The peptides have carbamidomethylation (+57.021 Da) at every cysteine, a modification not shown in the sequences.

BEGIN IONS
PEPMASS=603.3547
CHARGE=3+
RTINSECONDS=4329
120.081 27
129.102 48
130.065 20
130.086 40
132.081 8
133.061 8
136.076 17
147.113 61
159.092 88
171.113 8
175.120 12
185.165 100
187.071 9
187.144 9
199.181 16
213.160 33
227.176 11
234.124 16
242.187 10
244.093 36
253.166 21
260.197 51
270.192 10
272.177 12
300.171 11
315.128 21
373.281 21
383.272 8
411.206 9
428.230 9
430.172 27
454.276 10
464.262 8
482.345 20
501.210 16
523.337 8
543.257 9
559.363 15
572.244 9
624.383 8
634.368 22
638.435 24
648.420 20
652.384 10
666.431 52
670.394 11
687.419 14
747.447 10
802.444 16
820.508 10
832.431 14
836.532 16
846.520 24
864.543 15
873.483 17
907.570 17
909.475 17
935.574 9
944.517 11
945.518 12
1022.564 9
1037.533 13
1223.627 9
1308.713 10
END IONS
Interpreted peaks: 129.102 [y1-18] | 130.086 [y1-17] | 147.113 [y1] | 159.092 [imm. W] | 185.165 [a2] | 187.071 [internal AD] | 187.144 [y3^2] | 199.181 [internal LL-28] | 213.160 [b2] | 227.176 [internal LL] | 242.187 [y2-18] | 244.093 [internal DQ] | 260.197 [y2] | 270.192 [internal LR] | 272.177 [internal WI-28] | 300.171 [internal WI] | 315.128 [internal ADQ] | 373.281 [y3] | 428.230 [internal QWI] | 430.172 [internal DQW] | 454.276 [internal LRPS] | 482.345 [b4] | 501.210 [internal ADQW] | 543.257 [internal DQWI] | 559.363 [y4] | 638.435 [a6] | 648.420 [b6-18] | 666.431 [b6] | 670.394 [y5-17] | 687.419 [y5] | 802.444 [y6] | 846.520 [b8-18] | 873.483 [y7] | 907.570 [a9] | 935.574 [b9] | 944.517 [y8] | 945.518 [y8+i]
Best hit: VLLRPSPTAADQWILK
Assignment confidence: almost certain, 99%
Competing matches: none found
PTMs: none; Elemental formula: C84H138N22O22; Precursor error: +3.7 ppm; Share of listed intensity explained: 73%; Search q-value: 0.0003

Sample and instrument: Protease: trypsin. Instrument used: Q Exactive. Fragmentation used: HCD.